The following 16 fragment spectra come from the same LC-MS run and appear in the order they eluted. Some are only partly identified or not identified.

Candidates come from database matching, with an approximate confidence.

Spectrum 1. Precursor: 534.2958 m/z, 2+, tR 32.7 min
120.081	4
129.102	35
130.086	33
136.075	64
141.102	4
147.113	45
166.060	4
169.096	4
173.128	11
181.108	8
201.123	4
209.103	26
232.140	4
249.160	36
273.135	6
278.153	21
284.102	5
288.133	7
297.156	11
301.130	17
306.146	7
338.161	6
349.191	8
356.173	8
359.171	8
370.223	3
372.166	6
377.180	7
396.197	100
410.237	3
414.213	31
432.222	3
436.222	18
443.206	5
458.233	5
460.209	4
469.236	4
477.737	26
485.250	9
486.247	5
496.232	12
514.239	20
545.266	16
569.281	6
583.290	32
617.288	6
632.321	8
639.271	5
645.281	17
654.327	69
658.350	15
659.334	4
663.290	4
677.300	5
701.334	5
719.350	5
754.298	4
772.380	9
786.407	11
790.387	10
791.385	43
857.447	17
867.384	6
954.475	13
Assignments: {"232.140": "y2", "458.233": "y4", "545.266": "y5", "273.135": "y5^2+", "658.350": "y6", "786.407": "y7", "857.447": "y8", "410.237": "b4", "469.236": "y9-NH3^2+"}
Proposed peptide: IPAQISPEGR
Match confidence: 0.85
Alternatives: other 0.15
PTMs: none
Chemical formula: C46H78N14O15

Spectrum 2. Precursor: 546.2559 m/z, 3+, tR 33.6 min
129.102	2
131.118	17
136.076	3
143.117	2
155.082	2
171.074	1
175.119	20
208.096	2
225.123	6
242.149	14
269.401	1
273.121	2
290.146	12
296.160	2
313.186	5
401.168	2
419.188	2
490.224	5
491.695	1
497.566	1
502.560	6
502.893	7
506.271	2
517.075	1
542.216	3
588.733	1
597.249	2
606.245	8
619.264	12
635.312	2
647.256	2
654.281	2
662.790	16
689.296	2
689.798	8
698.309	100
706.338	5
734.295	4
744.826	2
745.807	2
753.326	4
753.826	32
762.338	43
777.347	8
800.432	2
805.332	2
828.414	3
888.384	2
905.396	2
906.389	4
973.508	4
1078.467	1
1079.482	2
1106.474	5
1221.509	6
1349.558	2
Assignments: -
Proposed peptide: no peptide assigned

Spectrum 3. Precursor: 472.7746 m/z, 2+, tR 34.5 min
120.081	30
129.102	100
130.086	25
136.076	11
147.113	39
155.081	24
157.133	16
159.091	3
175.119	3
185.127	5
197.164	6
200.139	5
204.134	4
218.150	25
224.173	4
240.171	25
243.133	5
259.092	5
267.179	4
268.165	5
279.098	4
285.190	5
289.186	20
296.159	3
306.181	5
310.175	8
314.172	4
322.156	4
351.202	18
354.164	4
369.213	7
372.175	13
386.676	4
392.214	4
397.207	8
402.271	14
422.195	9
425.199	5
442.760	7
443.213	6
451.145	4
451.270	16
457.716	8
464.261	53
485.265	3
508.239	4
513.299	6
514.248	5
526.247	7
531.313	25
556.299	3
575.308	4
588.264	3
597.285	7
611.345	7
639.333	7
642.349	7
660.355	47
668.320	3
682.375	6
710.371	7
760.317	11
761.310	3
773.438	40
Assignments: {"147.113": "y1", "218.150": "y2", "289.186": "y3", "402.271": "y4", "531.313": "y5", "660.355": "y6", "773.438": "y7", "285.190": "b2", "129.102": "y1-H2O", "130.086": "y1-NH3", "200.139": "y2-H2O", "513.299": "y5-H2O", "642.349": "y6-H2O", "267.179": "b2-H2O", "268.165": "b2-NH3", "397.207": "b3-NH3", "526.247": "b4-NH3", "639.333": "b5-NH3", "710.371": "b6-NH3", "464.261": "precursor-NH3^2+", "157.133": "internal-IA-CO", "185.127": "internal-IA", "243.133": "internal-IE", "259.092": "internal-EE", "296.159": "internal-EIA-H2O", "314.172": "internal-EIA", "354.164": "internal-IEE-H2O", "372.175": "internal-IEE", "443.213": "internal-EEIA"}
Proposed peptide: [+43.0058]-KIEEIAAK
Match confidence: 0.90
Alternatives: nothing close
PTMs: carbamylation on the N-terminus
Chemical formula: C41H73N11O14

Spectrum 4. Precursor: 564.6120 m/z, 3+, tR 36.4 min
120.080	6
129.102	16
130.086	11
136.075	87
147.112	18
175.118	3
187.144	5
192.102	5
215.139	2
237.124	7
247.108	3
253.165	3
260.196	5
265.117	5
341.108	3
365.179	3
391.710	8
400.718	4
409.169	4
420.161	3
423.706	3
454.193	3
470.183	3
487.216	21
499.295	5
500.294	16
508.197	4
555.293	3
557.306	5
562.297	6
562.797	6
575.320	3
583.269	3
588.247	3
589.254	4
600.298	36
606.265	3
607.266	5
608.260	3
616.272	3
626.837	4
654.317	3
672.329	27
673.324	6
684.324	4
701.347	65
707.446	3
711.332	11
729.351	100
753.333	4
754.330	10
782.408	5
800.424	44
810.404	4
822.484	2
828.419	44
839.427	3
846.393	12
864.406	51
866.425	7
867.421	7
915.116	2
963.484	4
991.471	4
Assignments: {"147.112": "y1", "487.216": "y4", "600.298": "y5", "701.347": "y6", "864.406": "y7", "963.484": "y8", "557.306": "b5", "672.329": "b6", "729.351": "b7", "365.179": "b7^2+", "828.419": "b8", "991.471": "b9", "129.102": "y1-H2O", "130.086": "y1-NH3", "470.183": "y4-NH3", "583.269": "y5-NH3", "684.324": "y6-NH3", "846.393": "y7-H2O", "423.706": "y7-H2O^2+", "253.165": "b2-NH3", "654.317": "b6-H2O", "711.332": "b7-H2O", "810.404": "b8-H2O", "800.424": "a8", "187.144": "internal-TL-CO", "215.139": "internal-TL", "237.124": "internal-YT-CO", "247.108": "internal-YT-H2O", "265.117": "internal-YT", "341.108": "internal-N[-17.0265]NE", "454.193": "internal-LN[-17.0265]NE", "136.075": "immonium Y"}
Proposed peptide: LRTEGDGVYTLN[-17.0265]NEK
Match confidence: 0.35
Alternatives: LRTEGDGVYTLNN[-17.0265]EK 0.35; other 0.30

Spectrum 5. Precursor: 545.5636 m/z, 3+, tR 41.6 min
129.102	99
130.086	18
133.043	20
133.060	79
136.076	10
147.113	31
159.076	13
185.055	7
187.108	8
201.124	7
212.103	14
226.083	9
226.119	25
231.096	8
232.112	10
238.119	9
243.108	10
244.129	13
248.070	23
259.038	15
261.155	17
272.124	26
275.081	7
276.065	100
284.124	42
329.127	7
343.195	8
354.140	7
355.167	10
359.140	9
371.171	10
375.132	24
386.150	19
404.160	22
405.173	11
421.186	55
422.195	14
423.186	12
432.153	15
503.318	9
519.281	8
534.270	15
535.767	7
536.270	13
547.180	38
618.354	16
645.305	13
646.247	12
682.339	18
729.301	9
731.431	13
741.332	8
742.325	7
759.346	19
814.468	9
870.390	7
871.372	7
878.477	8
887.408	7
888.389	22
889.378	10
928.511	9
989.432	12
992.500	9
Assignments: {"147.113": "y1", "261.155": "y2", "421.186": "y3", "534.270": "y4", "759.346": "y6", "888.389": "y7", "989.432": "y8", "276.065": "b2", "375.132": "b3", "432.153": "b4", "547.180": "b5", "646.247": "b6", "129.102": "y1-H2O", "130.086": "y1-NH3", "244.129": "y2-NH3", "404.160": "y3-NH3", "645.305": "y5-NH3", "248.070": "a2", "201.124": "internal-VT", "226.083": "internal-N[-17.0265]Q", "231.096": "internal-TE", "272.124": "internal-VGD", "275.081": "internal-C[+57.0215]N", "133.043": "immonium C(cam)"}
Proposed peptide: DC[+57.0215]VGDVTEN[-17.0265]QIC[+57.0215]NK
Match confidence: 0.40
Alternatives: DC[+57.0215]VGDVTENQ[-17.0265]IC[+57.0215]NK 0.30; other 0.30

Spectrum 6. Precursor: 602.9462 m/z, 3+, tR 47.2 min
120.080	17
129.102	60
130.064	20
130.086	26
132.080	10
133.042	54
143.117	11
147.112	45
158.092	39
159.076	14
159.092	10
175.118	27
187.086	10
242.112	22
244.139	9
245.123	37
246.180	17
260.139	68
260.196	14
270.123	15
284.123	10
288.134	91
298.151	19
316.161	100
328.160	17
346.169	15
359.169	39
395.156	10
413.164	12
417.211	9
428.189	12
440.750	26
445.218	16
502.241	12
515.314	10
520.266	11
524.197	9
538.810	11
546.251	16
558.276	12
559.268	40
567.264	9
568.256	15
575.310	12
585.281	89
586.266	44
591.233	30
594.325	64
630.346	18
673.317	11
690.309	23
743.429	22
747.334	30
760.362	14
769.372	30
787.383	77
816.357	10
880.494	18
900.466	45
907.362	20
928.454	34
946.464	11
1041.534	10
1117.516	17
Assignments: {"147.112": "y1", "246.180": "y2", "575.310": "y5", "787.383": "y7", "900.466": "y8", "1117.516": "y10", "559.268": "y10^2+", "260.139": "b2", "690.309": "b6", "747.334": "b7", "907.362": "b8", "129.102": "y1-H2O", "130.086": "y1-NH3", "558.276": "y5-NH3", "769.372": "y7-H2O", "284.123": "internal-ET[-18.0106]A", "413.164": "internal-ET[-18.0106]AE", "133.042": "immonium C(cam)"}
Proposed peptide: KMEDSVGC[+57.0215]LET[-18.0106]AEEVK
Match confidence: 0.60
Alternatives: KMEDSVGC[+57.0215]LE[-18.0106]TAEEVK 0.25; other 0.15

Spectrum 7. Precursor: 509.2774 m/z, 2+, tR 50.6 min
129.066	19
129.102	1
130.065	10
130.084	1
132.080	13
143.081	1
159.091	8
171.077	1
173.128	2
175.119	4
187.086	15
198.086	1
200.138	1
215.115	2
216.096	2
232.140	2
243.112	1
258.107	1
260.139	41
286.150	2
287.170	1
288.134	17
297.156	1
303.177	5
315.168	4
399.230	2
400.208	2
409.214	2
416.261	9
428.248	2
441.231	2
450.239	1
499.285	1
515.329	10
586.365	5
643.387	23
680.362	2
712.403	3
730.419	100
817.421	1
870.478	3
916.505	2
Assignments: {"175.119": "y1", "232.140": "y2", "303.177": "y3", "416.261": "y4", "515.329": "y5", "586.365": "y6", "643.387": "y7", "730.419": "y8", "916.505": "y9", "288.134": "b2", "215.115": "y2-NH3", "286.150": "y3-NH3", "399.230": "y4-NH3", "712.403": "y8-H2O", "450.239": "y9-NH3^2+", "260.139": "a2", "129.066": "internal-GA", "198.086": "internal-SGA-H2O", "216.096": "internal-SGA", "315.168": "internal-SGAV", "159.091": "immonium W"}
Proposed peptide: TWSGAVLAGR
Match confidence: 0.99
Alternatives: nothing close
PTMs: none
Chemical formula: C45H72N14O13

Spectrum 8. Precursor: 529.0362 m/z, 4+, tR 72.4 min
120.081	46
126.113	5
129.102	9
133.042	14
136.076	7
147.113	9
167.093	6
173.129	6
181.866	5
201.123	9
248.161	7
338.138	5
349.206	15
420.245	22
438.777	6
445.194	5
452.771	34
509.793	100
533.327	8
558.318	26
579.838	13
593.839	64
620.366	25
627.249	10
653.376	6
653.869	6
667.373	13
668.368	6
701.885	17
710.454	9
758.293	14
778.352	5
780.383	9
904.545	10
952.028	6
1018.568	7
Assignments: {"147.113": "y1", "248.161": "y2", "349.206": "y3", "420.245": "y4", "533.327": "y5", "620.366": "y6", "780.383": "y7", "710.454": "b6", "904.545": "b7", "452.771": "b7^2+", "1018.568": "b8", "509.793": "b8^2+", "558.318": "b9^2+", "593.839": "b10^2+", "667.373": "b11^2+", "129.102": "y1-H2O", "120.081": "b2-NH3^2+", "173.129": "internal-SL-CO", "201.123": "internal-SL", "133.042": "immonium C(cam)"}
Proposed peptide: VRVELLH[+57.0215]NPAFC[+57.0215]SLATTK
Match confidence: 0.65
Alternatives: [+57.0215]-VRVELLHNPAFC[+57.0215]SLATTK 0.05; other 0.30

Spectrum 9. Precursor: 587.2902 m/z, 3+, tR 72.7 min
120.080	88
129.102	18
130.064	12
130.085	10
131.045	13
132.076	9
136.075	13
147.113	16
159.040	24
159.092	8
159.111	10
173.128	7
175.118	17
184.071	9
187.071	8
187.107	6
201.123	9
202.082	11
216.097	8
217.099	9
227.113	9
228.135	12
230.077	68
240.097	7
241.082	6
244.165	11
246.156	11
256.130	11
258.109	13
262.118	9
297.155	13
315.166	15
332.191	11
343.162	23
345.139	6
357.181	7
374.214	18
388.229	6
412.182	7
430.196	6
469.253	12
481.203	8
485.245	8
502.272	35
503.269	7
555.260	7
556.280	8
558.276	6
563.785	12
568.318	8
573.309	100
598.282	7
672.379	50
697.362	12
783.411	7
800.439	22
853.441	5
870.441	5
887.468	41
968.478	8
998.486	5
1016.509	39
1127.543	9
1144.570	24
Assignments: {"175.118": "y1", "246.156": "y2", "374.214": "y3", "502.272": "y4", "573.309": "y5", "672.379": "y6", "800.439": "y7", "887.468": "y8", "1016.509": "y9", "1144.570": "y10", "159.040": "b1", "230.077": "b2", "343.162": "b3", "430.196": "b4", "485.245": "y4-NH3", "556.280": "y5-NH3", "783.411": "y7-NH3", "870.441": "y8-NH3", "1127.543": "y10-NH3", "563.785": "y10-H2O^2+", "412.182": "b4-H2O", "598.282": "b6-H2O", "131.045": "a1", "202.082": "a2", "315.166": "a3", "159.111": "internal-SV-CO", "173.128": "internal-LS-CO", "187.107": "internal-SV", "201.123": "internal-LS", "216.097": "internal-SQ", "228.135": "internal-VQ", "240.097": "internal-QE-H2O", "258.109": "internal-QE", "345.139": "internal-QES"}
Proposed peptide: [+43.0058]-DALSSVQESQVAQQAR
Match confidence: 0.90
Alternatives: nothing close
PTMs: carbamylation on the N-terminus
Chemical formula: C70H118N24O29

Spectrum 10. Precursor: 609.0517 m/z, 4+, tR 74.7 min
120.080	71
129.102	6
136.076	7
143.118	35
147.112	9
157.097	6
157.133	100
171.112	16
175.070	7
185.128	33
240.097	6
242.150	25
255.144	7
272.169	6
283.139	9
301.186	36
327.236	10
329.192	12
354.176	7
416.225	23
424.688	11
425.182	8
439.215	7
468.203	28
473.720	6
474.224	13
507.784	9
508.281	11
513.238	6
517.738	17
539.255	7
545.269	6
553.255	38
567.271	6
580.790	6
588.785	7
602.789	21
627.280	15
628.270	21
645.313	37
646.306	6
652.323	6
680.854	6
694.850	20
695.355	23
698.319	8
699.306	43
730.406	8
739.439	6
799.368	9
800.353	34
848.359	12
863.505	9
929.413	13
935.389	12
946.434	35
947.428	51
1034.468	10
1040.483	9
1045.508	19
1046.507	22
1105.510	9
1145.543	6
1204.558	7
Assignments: {"272.169": "y2", "329.192": "y3", "416.225": "y4", "513.238": "y5", "627.280": "y6", "698.319": "y7", "799.368": "y8", "946.434": "y9", "473.720": "y9^2+", "1045.508": "y10", "185.128": "b2", "242.150": "b3", "545.269": "b10^2+", "580.790": "b11^2+", "645.313": "b12^2+", "694.850": "b13^2+", "255.144": "y2-NH3", "929.413": "y9-NH3", "157.133": "a2", "143.118": "internal-LG-CO", "171.112": "internal-LG", "120.080": "immonium F", "695.355": "b13^2+ iso1", "1046.507": "y10 iso1"}
Proposed peptide: ALGISPFHEHAEVVFTAND[-18.0106]SGPR
Match confidence: 0.85
Alternatives: other 0.15
PTMs: dehydration on D19
Chemical formula: C109H161N31O33

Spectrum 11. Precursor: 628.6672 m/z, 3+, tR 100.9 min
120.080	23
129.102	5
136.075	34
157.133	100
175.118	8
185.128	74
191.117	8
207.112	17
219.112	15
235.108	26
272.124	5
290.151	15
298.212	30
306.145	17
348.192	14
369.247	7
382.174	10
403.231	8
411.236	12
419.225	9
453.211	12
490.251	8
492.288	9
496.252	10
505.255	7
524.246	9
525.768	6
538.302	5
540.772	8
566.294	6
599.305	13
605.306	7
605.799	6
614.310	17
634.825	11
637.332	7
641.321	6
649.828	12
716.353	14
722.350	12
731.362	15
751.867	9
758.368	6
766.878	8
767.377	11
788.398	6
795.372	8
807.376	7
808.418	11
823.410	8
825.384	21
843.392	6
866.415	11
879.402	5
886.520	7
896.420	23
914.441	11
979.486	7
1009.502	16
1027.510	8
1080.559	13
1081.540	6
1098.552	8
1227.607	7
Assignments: -
Proposed peptide: not identified

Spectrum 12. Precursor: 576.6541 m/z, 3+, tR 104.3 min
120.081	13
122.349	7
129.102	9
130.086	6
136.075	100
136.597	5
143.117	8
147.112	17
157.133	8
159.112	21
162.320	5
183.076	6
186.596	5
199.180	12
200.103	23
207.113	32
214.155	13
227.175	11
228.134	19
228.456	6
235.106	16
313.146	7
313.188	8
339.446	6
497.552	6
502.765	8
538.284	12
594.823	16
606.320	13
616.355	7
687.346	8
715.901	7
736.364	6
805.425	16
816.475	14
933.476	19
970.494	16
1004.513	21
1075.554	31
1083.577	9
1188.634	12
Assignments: {"147.112": "y1", "805.425": "y6", "933.476": "y7", "1004.513": "y8", "502.765": "y8^2+", "1075.554": "y9", "538.284": "y9^2+", "1188.634": "y10", "594.823": "y10^2+", "228.134": "b3", "129.102": "y1-H2O", "130.086": "y1-NH3", "313.188": "internal-IAQ"}
Proposed peptide: GGIAQIIAAQEEMLRK
Match confidence: 0.90
Alternatives: nothing close
PTMs: none
Chemical formula: C74H130N22O23S

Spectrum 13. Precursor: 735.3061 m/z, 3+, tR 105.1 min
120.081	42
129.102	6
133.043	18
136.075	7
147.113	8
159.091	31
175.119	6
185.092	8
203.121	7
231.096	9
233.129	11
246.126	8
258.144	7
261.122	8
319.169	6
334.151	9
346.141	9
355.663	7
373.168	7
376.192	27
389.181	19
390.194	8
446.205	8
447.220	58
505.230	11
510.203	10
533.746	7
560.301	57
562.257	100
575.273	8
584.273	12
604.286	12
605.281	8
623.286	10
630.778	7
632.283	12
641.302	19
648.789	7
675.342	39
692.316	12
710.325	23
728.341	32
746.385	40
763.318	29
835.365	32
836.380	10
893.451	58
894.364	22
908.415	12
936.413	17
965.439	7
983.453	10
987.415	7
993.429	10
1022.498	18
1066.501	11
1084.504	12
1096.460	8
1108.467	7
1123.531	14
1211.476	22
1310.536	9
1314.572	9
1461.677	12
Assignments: {"175.119": "y1", "319.169": "y3", "376.192": "y4", "505.230": "y5", "562.257": "y6", "675.342": "y7", "835.365": "y8", "936.413": "y9", "1096.460": "y10", "1211.476": "y11", "1310.536": "y12", "261.122": "b2", "389.181": "b3", "446.205": "b4", "632.283": "b5", "763.318": "b6", "894.364": "b7", "993.429": "b8", "1108.467": "b9", "233.129": "a2", "604.286": "a5", "965.439": "a8", "346.141": "internal-MVD", "133.043": "immonium C(cam)", "136.075": "immonium Y", "159.091": "immonium W"}
Proposed peptide: PYQGWMMVDC[+57.0215]TC[+57.0215]LGEGSGR
Match confidence: 0.99
Alternatives: nothing close
PTMs: carbamidomethylation on C10 and carbamidomethylation on C12
Chemical formula: C91H138N26O30S4

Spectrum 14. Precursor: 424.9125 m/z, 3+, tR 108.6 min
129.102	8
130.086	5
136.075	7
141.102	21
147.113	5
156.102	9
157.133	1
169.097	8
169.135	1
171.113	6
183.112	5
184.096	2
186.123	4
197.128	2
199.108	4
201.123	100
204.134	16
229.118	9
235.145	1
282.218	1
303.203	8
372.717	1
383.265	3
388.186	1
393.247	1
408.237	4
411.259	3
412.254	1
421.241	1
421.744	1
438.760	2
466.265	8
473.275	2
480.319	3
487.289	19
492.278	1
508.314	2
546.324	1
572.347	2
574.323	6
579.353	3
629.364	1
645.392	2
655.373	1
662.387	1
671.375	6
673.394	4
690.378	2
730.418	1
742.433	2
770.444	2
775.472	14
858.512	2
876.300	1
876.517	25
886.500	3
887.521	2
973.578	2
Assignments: {"147.113": "y1", "204.134": "y2", "303.203": "y3", "466.265": "y4", "579.353": "y5", "662.387": "y6", "775.472": "y7", "876.517": "y8", "438.760": "y8^2+", "973.578": "y9", "487.289": "y9^2+", "229.118": "b2", "129.102": "y1-H2O", "130.086": "y1-NH3", "186.123": "y2-H2O", "858.512": "y8-H2O", "201.123": "a2", "141.102": "internal-AP-CO", "169.097": "internal-AP", "169.135": "internal-LT[-18.0106]-CO", "171.113": "internal-PT-CO", "197.128": "internal-LT[-18.0106]", "199.108": "internal-PT", "411.259": "internal-TLT[-18.0106]L", "473.275": "internal-LT[-18.0106]LY", "508.314": "internal-PTLT[-18.0106]L", "671.375": "internal-PTLT[-18.0106]LY", "136.075": "immonium Y"}
Proposed peptide: DIAPTLT[-18.0106]LYVGK
Match confidence: 0.85
Alternatives: other 0.15
PTMs: dehydration on T7
Chemical formula: C60H97N13O17

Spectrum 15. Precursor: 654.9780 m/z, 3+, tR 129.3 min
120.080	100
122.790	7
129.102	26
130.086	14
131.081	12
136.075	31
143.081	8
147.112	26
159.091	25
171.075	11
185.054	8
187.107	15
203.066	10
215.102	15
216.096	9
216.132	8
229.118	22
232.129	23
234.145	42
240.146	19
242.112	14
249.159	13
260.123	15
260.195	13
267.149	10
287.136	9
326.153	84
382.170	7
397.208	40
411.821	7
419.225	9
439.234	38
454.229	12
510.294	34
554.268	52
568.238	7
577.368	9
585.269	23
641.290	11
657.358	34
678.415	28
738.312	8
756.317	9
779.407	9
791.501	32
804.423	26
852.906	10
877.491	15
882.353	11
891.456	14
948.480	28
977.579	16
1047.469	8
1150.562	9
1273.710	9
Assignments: {"147.112": "y1", "234.145": "y2", "397.208": "y3", "510.294": "y4", "657.358": "y5", "804.423": "y6", "891.456": "y7", "948.480": "y8", "260.123": "b2", "454.229": "b4", "585.269": "b5", "129.102": "y1-H2O", "130.086": "y1-NH3", "216.132": "y2-H2O", "242.112": "b2-H2O", "131.081": "a1", "232.129": "a2", "185.054": "internal-DS-H2O", "203.066": "internal-DS", "229.118": "internal-LD", "326.153": "internal-PPM", "439.234": "internal-PPML", "641.290": "internal-PPMLDS", "120.080": "immonium F", "136.075": "immonium Y"}
Proposed peptide: [+57.0215]-TTPPMLDSDGSFFLYSK
Match confidence: 0.70
Alternatives: other 0.30

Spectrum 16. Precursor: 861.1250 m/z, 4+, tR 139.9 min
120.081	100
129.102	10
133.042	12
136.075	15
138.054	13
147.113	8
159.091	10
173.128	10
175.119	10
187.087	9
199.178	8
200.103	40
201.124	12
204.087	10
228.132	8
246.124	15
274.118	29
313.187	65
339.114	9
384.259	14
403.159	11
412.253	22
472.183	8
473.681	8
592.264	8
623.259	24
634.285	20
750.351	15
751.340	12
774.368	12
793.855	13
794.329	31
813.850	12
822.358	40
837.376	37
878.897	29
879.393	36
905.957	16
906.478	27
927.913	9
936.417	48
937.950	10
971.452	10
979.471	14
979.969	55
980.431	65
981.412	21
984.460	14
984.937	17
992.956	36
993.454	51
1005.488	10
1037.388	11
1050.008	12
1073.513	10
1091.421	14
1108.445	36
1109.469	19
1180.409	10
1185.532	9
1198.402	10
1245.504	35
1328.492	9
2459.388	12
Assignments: {"175.119": "y1", "634.285": "y6", "794.329": "y7", "1108.445": "y9", "1245.504": "y10", "623.259": "y10^2+", "793.855": "y13^2+", "822.358": "y14^2+", "878.897": "y15^2+", "936.417": "y16^2+", "992.956": "y17^2+", "274.118": "b2", "403.159": "b3", "1037.388": "b9", "1091.421": "y9-NH3", "813.850": "y14-NH3^2+", "927.913": "y16-NH3^2+", "984.460": "y17-NH3^2+", "472.183": "b4-H2O", "1180.409": "b10-NH3", "246.124": "a2", "228.132": "internal-NI", "120.081": "immonium F", "133.042": "immonium C(cam)", "159.091": "immonium W", "879.393": "y15^2+ iso1", "993.454": "y17^2+ iso1"}
Proposed peptide: SWESFNNGDC[+57.0215]FILDLGNNIHQWC[+57.0215]GSNSNR
Match confidence: 0.90
Alternatives: nothing close
PTMs: carbamidomethylation on C10 and carbamidomethylation on C23
Chemical formula: C146H209N45O49S2

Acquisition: Sampled organism(s): Homo sapiens. Sample details: material: L-PRF conditioned medium; extract: conditioned medium, 3 kDa ultrafiltration. The digestion used trypsin. Fragment spectra were generated by HCD and measured on LTQ Orbitrap Elite.